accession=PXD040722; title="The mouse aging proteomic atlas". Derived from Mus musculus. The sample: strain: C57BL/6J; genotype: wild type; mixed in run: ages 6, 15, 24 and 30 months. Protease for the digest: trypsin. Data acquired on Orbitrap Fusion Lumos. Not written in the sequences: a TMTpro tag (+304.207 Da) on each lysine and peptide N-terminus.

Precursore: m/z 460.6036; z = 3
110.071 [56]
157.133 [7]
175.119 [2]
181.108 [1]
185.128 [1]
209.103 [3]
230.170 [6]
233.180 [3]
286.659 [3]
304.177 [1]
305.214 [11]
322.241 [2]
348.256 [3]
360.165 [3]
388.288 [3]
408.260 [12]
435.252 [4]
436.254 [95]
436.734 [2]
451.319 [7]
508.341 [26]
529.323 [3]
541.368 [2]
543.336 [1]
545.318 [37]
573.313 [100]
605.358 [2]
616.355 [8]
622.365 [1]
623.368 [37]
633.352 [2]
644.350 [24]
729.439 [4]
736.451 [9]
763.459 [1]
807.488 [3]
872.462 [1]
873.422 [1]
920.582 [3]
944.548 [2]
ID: MHAIN(+0.98)GK
Estimated confidence: 0.99
Next best: n/a
Modified residues: deamidation on N5
Calculated monoisotopic mass: 1378.7888 Da
Precursor mass error: +0.1 ppm
Explained intensity: 91%
Measured neutral mass: 1378.789 Da
Peak labels:
m/z 451.319: y1
m/z 508.341: y2
m/z 623.368: y3
m/z 736.451: y4
m/z 807.488: y5
m/z 944.548: y6
m/z 436.254: b1
m/z 573.313: b2
m/z 644.350: b3
m/z 872.462: b5
m/z 436.734: b5 2+
m/z 605.358: y3-H2O
m/z 408.260: a1
m/z 545.318: a2
m/z 616.355: a3
m/z 157.133: internal AI-CO
m/z 181.108: internal HA-CO
m/z 185.128: internal AI
m/z 209.103: internal HA
m/z 110.071: immonium H
m/z 305.214: whole tag